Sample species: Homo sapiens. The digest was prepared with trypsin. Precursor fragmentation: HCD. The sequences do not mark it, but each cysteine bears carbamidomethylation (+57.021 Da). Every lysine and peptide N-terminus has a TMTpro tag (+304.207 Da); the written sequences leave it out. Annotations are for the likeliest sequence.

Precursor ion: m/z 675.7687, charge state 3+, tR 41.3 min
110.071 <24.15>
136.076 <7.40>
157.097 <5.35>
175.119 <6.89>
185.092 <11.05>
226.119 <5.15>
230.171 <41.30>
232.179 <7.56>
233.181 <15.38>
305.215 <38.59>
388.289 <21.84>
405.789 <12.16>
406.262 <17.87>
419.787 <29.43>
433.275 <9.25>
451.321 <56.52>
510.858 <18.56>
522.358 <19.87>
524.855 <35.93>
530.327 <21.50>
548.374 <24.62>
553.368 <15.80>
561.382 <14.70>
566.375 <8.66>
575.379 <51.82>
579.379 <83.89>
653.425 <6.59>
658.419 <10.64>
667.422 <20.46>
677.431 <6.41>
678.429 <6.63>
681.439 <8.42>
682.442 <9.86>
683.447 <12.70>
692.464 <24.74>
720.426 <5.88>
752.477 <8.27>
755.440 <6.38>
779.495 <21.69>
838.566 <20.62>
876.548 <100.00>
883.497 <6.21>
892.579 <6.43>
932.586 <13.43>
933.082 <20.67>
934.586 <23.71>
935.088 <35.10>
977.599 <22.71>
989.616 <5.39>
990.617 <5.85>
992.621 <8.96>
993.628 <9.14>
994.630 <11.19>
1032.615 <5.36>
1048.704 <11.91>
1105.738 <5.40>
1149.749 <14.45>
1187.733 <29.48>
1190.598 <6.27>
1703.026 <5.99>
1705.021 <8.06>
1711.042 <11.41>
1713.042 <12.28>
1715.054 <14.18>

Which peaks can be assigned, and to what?
451.321 y1 +K, 522.358 y2 +A, 579.379 y3 +G, 692.464 y4 +I, 779.495 y5 +S, 876.548 y6 +P, 977.599 y7 +T, 1187.733 y9 +PL, 406.262 b1 +T, 838.566 b2 +K, 419.787 b2²⁺, 1048.704 b4 +PL, 524.855 b4²⁺, 1149.749 b5 +T, 575.379 b5²⁺, 667.422 b7²⁺ +PS, 752.477 b9²⁺ +IG, 566.375 b5-H2O²⁺, 658.419 b7-H2O²⁺, 157.097 internal PS-CO, 185.092 internal PS, 305.215 cleaved tag

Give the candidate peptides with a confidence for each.
TKPLTPSIGAK
Reliability: 99%
Not ruled out: none in contention

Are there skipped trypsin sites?
None.